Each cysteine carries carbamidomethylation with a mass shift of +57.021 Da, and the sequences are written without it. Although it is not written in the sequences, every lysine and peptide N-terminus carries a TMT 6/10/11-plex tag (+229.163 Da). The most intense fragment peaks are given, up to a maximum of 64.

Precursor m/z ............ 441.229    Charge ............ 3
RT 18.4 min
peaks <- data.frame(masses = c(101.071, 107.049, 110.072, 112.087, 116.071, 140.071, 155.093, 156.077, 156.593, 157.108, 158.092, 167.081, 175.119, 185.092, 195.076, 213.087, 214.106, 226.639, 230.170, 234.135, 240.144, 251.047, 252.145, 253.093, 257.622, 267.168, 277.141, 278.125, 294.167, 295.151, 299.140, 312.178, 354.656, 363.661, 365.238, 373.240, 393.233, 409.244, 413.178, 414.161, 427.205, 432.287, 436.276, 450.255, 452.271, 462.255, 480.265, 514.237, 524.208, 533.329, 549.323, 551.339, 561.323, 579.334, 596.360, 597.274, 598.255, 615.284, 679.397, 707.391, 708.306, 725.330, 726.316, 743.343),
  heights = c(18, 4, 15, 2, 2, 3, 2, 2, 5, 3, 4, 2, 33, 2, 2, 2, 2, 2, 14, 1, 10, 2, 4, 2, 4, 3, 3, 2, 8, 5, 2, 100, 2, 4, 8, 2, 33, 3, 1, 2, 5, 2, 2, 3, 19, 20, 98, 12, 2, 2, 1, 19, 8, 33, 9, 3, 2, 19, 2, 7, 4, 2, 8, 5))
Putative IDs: {"YSVQTSDHR": 0.99}
Elemental formula: C53[13C]4H89N16[15N]O19; Calculated mass: 1320.6625 Da; Explained intensity: 86%; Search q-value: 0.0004; Source protein: Fascin (Fscn1, P85845); Taxon: Rattus norvegicus; Measured neutral mass: 1320.665 Da; Stretches of unproven order: none
Fragment annotation:
y1 175.119
y2 312.178
y2^2+ 156.593
y3 427.205
y3^2+ 214.106
y4 514.237
y4^2+ 257.622
y5 615.284
y6 743.343
b1 393.233
b2 480.265
b3 579.334
b4 707.391
y1-H2O 157.108
y1-NH3 158.092
y2-H2O 294.167
y2-NH3 295.151
y5-H2O 597.274
y5-NH3 598.255
y5-H2O^2+ 299.140
y6-H2O 725.330
y6-NH3 726.316
y6-NH3^2+ 363.661
b2-H2O 462.255
b3-H2O 561.323
a1 365.238
a2 452.271
a3 551.339
a4 679.397
internal-DH 253.093
Q immonium 101.071
H immonium 110.072
R-NH3 immonium 112.087
intact tag 230.170

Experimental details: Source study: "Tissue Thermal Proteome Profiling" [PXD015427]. The sample was obtained from Rattus norvegicus. Digestion enzyme: trypsin. Which instrument and fragmentation? Q Exactive and HCD.